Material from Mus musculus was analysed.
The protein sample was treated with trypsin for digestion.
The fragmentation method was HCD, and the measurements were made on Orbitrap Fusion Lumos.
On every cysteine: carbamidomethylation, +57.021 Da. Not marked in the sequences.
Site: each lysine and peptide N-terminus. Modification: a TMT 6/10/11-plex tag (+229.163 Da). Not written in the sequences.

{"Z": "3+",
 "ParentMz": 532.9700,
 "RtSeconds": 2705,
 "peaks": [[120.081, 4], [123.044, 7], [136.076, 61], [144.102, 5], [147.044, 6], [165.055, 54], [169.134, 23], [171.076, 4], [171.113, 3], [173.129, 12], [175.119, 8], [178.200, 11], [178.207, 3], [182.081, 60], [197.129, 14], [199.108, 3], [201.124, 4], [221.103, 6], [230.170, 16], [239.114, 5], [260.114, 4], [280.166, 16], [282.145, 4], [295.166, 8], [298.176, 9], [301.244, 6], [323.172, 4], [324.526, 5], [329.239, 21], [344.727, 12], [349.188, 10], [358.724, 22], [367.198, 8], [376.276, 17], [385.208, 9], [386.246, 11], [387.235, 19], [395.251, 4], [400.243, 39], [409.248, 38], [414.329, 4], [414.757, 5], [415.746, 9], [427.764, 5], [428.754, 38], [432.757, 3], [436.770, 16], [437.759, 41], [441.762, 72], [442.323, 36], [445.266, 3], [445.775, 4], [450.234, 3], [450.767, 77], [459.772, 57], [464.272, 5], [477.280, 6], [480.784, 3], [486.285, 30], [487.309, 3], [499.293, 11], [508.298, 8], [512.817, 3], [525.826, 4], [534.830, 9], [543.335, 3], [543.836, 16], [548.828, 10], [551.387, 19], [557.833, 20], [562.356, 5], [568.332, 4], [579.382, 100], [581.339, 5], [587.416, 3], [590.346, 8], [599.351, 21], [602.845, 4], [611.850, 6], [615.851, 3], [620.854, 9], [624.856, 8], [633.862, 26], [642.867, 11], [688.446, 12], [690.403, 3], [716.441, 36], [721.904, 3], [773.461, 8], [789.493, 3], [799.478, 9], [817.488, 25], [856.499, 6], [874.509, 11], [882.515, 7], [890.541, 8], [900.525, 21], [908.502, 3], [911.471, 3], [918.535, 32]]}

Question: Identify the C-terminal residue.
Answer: Tyrosine, symbol Y.

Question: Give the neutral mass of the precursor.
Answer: 1595.888 Da, obtained as 3 × (m/z − 1.00728).

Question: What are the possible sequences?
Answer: VIHHTTPVTSLY, 99%

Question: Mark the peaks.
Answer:
mz,ion
136.08,imm(Y)
169.13,int(PV-CO)
171.11,int(TP-CO)
173.13,int(VT-CO)
182.08,y1
197.13,int(PV)
199.11,int(TP)
201.12,int(VT)
221.10,int(HT-H2O)
230.17,whole tag
239.11,int(HT)
280.17,int(TPV-H2O)
295.17,y2
298.18,int(TPV)
301.24,a1
329.24,b1
358.72,b4(2+)
385.21,int(PVTS)
400.24,b5-H2O(2+)
409.25,b5(2+)
414.33,a2
442.32,b2
450.77,b6-H2O(2+)
459.77,b6(2+)
499.29,b7-H2O(2+)
508.30,b7(2+)
548.83,b8-H2O(2+)
551.39,a3
557.83,b8(2+)
579.38,b3
599.35,b9-H2O(2+)
642.87,b10-H2O(2+)
688.45,a4
716.44,b4
789.49,a5
799.48,b5-H2O
817.49,b5
890.54,a6
900.53,b6-H2O
918.54,b6

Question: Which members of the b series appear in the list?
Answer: b1, b2, b3, b4, b5, b6, b7 and b8.

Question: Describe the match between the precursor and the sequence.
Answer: Calculation gives m/z 532.9698, hence an error of +0.5 ppm.